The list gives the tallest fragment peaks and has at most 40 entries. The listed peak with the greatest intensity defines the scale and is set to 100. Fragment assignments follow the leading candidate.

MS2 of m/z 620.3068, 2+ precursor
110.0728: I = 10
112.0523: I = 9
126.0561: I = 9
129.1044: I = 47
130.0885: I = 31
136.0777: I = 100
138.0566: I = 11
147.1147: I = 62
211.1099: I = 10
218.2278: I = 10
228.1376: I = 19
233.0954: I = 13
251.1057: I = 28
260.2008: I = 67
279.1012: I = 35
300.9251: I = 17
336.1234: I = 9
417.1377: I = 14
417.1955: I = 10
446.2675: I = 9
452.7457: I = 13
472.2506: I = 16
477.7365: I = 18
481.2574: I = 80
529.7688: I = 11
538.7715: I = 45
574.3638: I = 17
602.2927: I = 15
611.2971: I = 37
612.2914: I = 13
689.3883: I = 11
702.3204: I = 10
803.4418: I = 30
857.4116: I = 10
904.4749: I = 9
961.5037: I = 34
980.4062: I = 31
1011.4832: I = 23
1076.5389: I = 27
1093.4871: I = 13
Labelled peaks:
* 147.1147 = y1+ +K
* 260.2008 = y2+ +I
* 446.2675 = y4+ +GE
* 574.3638 = y5+ +K
* 689.3883 = y6+ +D
* 803.4418 = y7+ +N
* 904.4749 = y8+ +T
* 452.7457 = y8++
* 961.5037 = y9+ +G
* 481.2574 = y9++
* 1076.5389 = y10+ +D
* 538.7715 = y10++
* 279.1012 = b2+ +YD
* 336.1234 = b3+ +G
* 980.4062 = b9+
* 1093.4871 = b10+ +I
* 129.1044 = y1-H2O+
* 130.0885 = y1-NH3+
* 472.2506 = y9-H2O++
* 529.7688 = y10-H2O++
* 251.1057 = a2+
* 611.2971 = precursor-H2O++
* 136.0777 = Y immonium
Candidate peptides:
  YDGTNDKGEIK: 0.95
Molecular formula: C52H82N14O21 | Stretches of unproven order: G8-E9

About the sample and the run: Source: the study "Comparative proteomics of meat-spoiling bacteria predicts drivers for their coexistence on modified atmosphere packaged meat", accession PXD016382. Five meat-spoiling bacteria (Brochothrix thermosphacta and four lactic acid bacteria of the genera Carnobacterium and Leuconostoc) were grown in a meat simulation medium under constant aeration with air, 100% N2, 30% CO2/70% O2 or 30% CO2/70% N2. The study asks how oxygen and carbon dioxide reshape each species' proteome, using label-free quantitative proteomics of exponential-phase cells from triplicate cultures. Conditions of this sample: material: bacterial cells; medium: meat simulation medium; time: exponential growth phase. The protease used was trypsin. Fragmentation was carried out by HCD, with Q Exactive HF-X as the instrument.